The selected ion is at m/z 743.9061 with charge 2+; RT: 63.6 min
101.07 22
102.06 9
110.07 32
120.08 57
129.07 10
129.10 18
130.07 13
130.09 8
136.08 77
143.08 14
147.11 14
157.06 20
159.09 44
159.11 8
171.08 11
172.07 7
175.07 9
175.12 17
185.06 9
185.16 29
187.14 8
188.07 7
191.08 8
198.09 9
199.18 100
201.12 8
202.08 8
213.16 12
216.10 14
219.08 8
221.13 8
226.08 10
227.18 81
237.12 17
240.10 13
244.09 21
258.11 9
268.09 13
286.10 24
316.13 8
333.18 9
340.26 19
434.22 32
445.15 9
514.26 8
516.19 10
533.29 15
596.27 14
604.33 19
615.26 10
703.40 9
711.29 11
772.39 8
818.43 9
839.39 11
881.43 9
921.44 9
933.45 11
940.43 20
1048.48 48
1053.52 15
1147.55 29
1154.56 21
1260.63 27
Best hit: LILVDDDVAVTGEK
P(correct): 0.99
Could also be: none close
Formula: C65H111N15O24
Mass error: +3.4 ppm
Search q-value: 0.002
From protein: Large ribosomal subunit protein P1 (RpLP1, P08570)
Measured neutral mass: 1485.798 Da
Termini: one end was not made by the enzyme
Order not shown by the fragments: G12-E13
Fragment annotation: 147.11 (y1), 333.18 (y3), 434.22 (y4), 533.29 (y5), 604.33 (y6), 703.40 (y7), 818.43 (y8), 933.45 (y9), 1048.48 (y10), 1147.55 (y11), 1260.63 (y12), 227.18 (b2), 340.26 (b3), 129.10 (y1-H2O), 130.09 (y1-NH3), 199.18 (a2), 445.15 (VDDD internal), 102.06 (immonium E)

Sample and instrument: The sample originates from Drosophila melanogaster. The digestion used trypsin. How were the spectra acquired? On Q Exactive, using HCD.